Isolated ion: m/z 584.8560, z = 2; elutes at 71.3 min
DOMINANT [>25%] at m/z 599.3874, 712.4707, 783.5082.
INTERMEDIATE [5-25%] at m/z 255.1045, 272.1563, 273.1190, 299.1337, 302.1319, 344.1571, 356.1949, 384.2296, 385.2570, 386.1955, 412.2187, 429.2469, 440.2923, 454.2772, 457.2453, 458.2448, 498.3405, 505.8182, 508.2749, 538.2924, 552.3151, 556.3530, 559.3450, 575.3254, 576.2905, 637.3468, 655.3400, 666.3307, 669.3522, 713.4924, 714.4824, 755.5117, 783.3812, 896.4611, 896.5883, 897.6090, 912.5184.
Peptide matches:
1. GTNLALTIPLR, secure
Elemental formula: C52H93N15O15
Precursor error: -0.1 ppm
Backbone bonds with an ion: 8 of 10
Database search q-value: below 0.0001
Fragment assignments: {"b3-H2O": 255.1045, "b3": 273.1190, "y3": 385.2570, "a5": 429.2469, "y8-NH3++": 440.2923, "b5": 457.2453, "y4": 498.3405, "y9++": 505.8182, "b6-H2O": 552.3151, "y10++": 556.3530, "y5": 599.3874, "y6": 712.4707, "y7": 783.5082, "y8": 896.5883}

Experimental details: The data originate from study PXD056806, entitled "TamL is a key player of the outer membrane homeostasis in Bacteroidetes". This sample is of Flavobacterium johnsoniae origin. The sample: medium: CYE medium. The protein sample was treated with trypsin for digestion. Mass spectrometer: timsTOF Pro.